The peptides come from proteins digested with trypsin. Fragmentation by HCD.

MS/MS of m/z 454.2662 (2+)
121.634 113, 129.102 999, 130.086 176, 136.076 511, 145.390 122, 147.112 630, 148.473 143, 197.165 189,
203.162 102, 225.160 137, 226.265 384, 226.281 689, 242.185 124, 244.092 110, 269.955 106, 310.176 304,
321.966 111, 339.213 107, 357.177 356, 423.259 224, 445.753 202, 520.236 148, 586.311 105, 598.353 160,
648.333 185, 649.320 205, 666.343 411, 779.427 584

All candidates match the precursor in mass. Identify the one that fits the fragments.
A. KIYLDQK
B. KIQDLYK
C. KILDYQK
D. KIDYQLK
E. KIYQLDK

B: KIQDLYK.

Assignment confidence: very high
Assigned peaks: 129.102 y1-H2O | 130.086 y1-NH3 | 136.076 Imm-Y | 147.112 y1 | 225.160 b2-NH3 | 242.185 b2 | 244.092 int(QD) | 310.176 y2 | 357.177 int(IQD) | 423.259 y3 | 445.753 precursor-NH3 2+ | 520.236 int(QDLY) | 598.353 b5 | 648.333 y5-H2O | 649.320 y5-NH3 | 666.343 y5 | 779.427 y6